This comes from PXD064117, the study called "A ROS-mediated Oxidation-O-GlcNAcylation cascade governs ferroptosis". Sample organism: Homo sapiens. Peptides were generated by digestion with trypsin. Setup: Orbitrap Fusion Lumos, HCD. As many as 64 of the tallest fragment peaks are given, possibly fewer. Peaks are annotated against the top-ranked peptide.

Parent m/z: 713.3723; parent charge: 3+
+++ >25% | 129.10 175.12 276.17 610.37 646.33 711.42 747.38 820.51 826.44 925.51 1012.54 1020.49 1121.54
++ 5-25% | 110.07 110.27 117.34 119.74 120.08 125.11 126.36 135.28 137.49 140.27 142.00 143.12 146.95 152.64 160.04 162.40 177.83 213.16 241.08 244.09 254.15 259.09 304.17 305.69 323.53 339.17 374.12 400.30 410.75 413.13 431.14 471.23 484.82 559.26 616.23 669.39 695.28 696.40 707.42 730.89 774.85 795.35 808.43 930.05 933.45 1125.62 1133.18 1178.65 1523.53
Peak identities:
175.12	y(1) +R
610.37	y(6)
305.69	y(6)^2
711.42	y(7) +T
826.44	y(8) +D
925.51	y(9) +V
1012.54	y(10) +S
1125.62	y(11) +L
259.09	b(2) +[+27.9949]-TE
374.12	b(3) +D
431.14	b(4) +G
808.43	y(8)-H2O
1178.65	y(12)-H2O
696.40	y(14)-NH3^2
241.08	b(2)-H2O
413.13	b(4)-H2O
244.09	GEG internal
Sequence: [+27.9949]-TEDGEGIVIALSVDTPPAAVR
Probability correct: 85%
Precursor error: +2.2 ppm
Intensity explained: 41%
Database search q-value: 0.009
Order taken from the database: T1-E2, E5-A10, P16-V20